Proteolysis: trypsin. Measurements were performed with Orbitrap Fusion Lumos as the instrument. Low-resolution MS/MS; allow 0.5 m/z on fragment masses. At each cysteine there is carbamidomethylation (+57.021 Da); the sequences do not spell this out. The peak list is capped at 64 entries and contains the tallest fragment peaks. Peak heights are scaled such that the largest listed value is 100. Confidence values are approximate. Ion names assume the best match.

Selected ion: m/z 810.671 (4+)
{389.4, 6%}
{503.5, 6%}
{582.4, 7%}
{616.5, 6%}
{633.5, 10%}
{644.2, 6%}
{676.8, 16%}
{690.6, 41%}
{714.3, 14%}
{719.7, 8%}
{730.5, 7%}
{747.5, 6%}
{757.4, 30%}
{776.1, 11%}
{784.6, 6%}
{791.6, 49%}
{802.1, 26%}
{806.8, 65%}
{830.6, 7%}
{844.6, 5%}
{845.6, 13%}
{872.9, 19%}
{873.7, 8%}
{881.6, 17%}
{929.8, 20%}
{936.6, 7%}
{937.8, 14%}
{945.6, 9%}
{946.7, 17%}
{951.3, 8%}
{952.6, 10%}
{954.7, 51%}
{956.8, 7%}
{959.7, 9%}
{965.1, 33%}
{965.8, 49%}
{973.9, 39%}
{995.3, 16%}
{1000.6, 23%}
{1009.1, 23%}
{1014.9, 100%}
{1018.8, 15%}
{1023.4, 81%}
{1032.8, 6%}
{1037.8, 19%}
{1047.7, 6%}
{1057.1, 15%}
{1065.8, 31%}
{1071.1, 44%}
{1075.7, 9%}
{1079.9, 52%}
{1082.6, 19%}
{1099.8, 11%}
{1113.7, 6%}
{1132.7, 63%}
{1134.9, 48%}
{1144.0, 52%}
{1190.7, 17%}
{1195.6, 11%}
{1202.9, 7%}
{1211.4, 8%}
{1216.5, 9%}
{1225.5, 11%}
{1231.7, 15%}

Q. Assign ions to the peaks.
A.
* 633.5 = y7
* 690.6 = y8 +G
* 791.6 = y9 +T
* 954.7 = y10 +Y
* 1082.6 = y11 +Q
* 1047.7 = b10
* 881.6 = b16++
* 973.9 = b18++ +IA
* 1023.4 = b19++ +V
* 1079.9 = b20++ +L
* 1144.0 = b21++ +Q
* 1225.5 = b22++ +Y
* 616.5 = y7-NH3
* 936.6 = y10-H2O
* 1216.5 = b22-H2O++
* 1134.9 = b21-H2O++ or b11
* 1195.6 = y23++ or y12

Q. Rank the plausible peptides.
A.
1) QGASSTYRPVSIQRDDIAVLQYTGGTTGVAK | 99%

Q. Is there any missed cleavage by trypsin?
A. Yes: after R14 (1 in all).